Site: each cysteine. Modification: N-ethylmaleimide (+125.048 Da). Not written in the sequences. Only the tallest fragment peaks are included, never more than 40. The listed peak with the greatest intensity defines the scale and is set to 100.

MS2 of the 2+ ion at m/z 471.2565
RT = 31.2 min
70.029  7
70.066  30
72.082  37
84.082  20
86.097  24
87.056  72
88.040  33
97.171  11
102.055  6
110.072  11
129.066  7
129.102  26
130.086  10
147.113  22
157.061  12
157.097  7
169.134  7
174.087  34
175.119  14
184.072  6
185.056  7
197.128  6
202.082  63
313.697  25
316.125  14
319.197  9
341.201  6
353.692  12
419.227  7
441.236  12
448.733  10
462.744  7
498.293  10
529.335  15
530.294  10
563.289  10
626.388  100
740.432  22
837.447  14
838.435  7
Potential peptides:
1) NSNPPITAK	0.99
Modifications: none | Calculated mass: 940.4978 Da | Mass error: +0.7 ppm | Explained intensity: 66% | Backbone bonds with an ion: 5 of 8 | Neutral mass: 940.498 Da | Stretches of unproven order: N1-S2, P5-I6, T7-A8
Ions assigned: 70.07 = imm. P | 84.08 = imm. K-NH3 | 86.10 = imm. L/I | 87.06 = a1 | 129.10 = y1-H2O | 130.09 = y1-NH3 | 147.11 = y1 | 174.09 = a2 | 184.07 = b2-H2O | 185.06 = b2-NH3 | 202.08 = b2 | 313.70 = y6²⁺ | 316.13 = b3 | 319.20 = y3 | 462.74 = precursor-NH3²⁺ | 529.34 = y5 | 626.39 = y6 | 740.43 = y7

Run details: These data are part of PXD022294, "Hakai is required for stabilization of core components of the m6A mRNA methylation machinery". Species sampled: Drosophila melanogaster. The sample: strain: S2R+; material: cells; genotype: control knockdown (lacZ dsRNA). The proteins underwent trypsin digestion. Mass spectrometer: Q Exactive Plus. Fragmentation method: HCD.